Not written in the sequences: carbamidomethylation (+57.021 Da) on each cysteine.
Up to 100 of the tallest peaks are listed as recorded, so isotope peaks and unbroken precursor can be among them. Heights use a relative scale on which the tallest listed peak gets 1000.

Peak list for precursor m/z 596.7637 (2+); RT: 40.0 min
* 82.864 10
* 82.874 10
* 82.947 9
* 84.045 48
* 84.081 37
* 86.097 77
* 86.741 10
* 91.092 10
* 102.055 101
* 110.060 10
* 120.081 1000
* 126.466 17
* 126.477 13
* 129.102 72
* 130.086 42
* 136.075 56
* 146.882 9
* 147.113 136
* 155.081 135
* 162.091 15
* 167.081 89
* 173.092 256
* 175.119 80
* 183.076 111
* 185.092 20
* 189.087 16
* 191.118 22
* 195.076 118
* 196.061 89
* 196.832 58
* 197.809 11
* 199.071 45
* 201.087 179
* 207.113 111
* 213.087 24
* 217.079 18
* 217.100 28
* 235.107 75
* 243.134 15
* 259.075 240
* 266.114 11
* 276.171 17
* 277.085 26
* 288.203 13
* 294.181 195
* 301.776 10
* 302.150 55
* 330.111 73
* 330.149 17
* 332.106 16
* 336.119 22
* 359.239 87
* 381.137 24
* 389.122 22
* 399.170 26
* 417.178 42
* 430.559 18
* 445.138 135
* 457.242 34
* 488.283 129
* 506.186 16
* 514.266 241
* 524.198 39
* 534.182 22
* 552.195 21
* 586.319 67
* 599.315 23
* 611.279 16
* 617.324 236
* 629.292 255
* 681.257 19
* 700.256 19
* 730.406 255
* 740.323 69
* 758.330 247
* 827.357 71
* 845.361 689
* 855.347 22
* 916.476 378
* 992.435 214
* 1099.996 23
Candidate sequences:
#1 EAFSEDGYFK [very high, 99%]
Mods: none | Elemental formula: C55H73N11O19 | Precursor mass error: +3.7 ppm | Species: Sordaria macrospora | Order not fixed by the main ion series: E1-A2
Matched peaks: E-18 immonium at 84.045; K-17 immonium at 84.081; a1 at 102.055; F immonium at 120.081; y1-18 at 129.102; y1-17 at 130.086; Y immonium at 136.075; y1 at 147.113; a2 at 173.092; b2-18 at 183.076; b2 at 201.087; int FS-28 at 207.113; int FS at 235.107; y2-18 at 276.171; y2 at 294.181; b3-18 at 330.149; int SED at 332.106; int DGY at 336.119; b4-18 at 417.178; y3 at 457.242; y4 at 514.266; y5-18 at 611.279; y5 at 629.292; y6-18 at 740.323; y6 at 758.330; y7-18 at 827.357; y7 at 845.361; y8 at 992.435
Another precursor seems to contribute: EM(+15.99)ADLEEALR/2 at m/z 596.78, with y1 at 175.119; b2 at 277.085; y2 at 288.203; y3 at 359.239; y4 at 488.283; y5 at 617.324; y6 at 730.406; y8 at 916.476

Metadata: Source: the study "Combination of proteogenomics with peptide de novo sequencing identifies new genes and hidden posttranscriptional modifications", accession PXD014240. Organism(s): Sordaria macrospora. Sample conditions: strain: R19027 (wild type); genotype: wild type; genome: PRJNA391581; material: mycelium; time: 7 days; medium: BMM liquid medium; method: trypsin digestion, pH 8. Enzymatic digestion was performed using trypsin.